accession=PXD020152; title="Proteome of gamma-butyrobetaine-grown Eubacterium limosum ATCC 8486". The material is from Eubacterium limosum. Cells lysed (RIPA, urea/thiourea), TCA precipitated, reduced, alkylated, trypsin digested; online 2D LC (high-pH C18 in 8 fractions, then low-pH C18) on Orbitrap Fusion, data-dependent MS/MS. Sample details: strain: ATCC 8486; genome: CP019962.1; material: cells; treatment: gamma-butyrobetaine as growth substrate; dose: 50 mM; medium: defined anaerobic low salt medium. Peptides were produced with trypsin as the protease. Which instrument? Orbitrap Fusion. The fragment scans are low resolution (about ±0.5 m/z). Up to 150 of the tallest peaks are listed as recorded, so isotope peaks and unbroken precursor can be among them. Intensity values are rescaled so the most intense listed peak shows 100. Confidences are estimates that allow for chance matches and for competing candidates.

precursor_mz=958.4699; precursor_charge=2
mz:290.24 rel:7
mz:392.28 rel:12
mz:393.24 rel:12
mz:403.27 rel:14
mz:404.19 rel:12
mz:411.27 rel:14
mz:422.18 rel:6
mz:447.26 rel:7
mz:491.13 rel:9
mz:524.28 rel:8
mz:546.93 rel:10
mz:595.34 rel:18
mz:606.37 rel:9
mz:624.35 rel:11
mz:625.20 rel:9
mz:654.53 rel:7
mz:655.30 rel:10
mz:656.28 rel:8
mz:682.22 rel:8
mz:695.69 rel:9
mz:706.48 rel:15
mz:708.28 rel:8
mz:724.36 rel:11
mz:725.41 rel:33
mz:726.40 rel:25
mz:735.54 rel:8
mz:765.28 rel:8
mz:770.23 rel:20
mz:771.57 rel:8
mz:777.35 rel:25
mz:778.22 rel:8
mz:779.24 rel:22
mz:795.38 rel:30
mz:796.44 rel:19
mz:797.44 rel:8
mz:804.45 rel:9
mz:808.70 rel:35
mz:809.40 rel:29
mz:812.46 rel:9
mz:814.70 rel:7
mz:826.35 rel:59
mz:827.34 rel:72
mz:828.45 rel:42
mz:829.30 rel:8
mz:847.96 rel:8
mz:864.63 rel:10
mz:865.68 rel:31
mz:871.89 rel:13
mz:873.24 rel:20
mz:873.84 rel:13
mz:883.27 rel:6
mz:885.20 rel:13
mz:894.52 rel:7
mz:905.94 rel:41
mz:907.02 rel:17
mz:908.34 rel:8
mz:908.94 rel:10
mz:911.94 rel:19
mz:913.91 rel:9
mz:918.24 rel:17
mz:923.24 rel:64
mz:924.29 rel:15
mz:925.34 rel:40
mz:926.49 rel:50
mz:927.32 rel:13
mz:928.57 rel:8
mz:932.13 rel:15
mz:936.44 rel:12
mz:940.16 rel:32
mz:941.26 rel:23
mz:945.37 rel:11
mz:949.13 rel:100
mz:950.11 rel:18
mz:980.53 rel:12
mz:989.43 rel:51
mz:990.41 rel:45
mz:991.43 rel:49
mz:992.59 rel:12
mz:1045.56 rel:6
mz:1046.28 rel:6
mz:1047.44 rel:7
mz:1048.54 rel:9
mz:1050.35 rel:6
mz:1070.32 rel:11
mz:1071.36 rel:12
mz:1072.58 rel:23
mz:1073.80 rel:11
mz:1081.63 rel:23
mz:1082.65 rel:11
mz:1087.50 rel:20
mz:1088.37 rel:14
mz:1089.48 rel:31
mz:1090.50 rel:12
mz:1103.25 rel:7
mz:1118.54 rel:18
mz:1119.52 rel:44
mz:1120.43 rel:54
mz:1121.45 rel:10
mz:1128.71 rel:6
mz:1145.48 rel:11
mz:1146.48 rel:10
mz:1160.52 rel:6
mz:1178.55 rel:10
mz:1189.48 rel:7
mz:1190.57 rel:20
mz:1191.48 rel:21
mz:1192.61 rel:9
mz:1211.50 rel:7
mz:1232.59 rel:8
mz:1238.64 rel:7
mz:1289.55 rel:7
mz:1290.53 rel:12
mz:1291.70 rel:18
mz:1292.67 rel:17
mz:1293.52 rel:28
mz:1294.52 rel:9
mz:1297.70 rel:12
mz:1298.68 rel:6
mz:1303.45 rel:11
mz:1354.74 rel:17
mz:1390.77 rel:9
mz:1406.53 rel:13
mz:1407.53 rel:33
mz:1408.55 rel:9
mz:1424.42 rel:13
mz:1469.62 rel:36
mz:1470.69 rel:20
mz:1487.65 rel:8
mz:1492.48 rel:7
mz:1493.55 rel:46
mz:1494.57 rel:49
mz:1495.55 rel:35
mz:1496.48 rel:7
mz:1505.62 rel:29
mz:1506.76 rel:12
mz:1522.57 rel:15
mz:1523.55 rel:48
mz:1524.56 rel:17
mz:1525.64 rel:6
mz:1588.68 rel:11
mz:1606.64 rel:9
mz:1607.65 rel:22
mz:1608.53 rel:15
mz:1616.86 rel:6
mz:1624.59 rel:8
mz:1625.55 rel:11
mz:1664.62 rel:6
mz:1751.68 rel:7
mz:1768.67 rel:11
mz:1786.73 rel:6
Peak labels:
mz,ion
411.27,y3 +TYK
524.28,y4 +I
595.34,y5 +A
708.28,y6 +I
795.38,y7 +S
923.24,y8 +Q
980.53,y9 +G
1081.63,y10 +T
1297.70,y12 +SE
1354.74,y13 +G
1469.62,y14 +N[Deamidated]
735.54,y14^2
1616.86,y15 +F
808.70,y15^2
908.94,y17^2 +AE
447.26,b4
936.44,b9
1505.62,b15
1606.64,b16 +T
393.24,y3-18
777.35,y7-18
918.24,b9-18
1103.25,b11-18
1191.48,b12-17
1303.45,b13-18
1487.65,b15-18
1588.68,b16-18
1751.68,b17-18
908.34,a9
949.13,parent-18^2
778.22,y7-18 isotope
796.44,y7 isotope
924.29,y8 isotope
1082.65,y10 isotope
1192.61,b12-17 isotope
1298.68,y12 isotope
1470.69,y14 isotope
1506.76,b15 isotope
Assignment: VAEFN[Deamidated]GSETGQSIAITYK
Estimated confidence: 0.98
Next best: none
PTMs: deamidation on N5 | Elemental formula: C84H130N20O31 | Calculated monoisotopic mass: 1914.9211 Da | Precursor mass error: +2.2 ppm | Order taken from the database: A2-E3, S7-E8, Y17-K18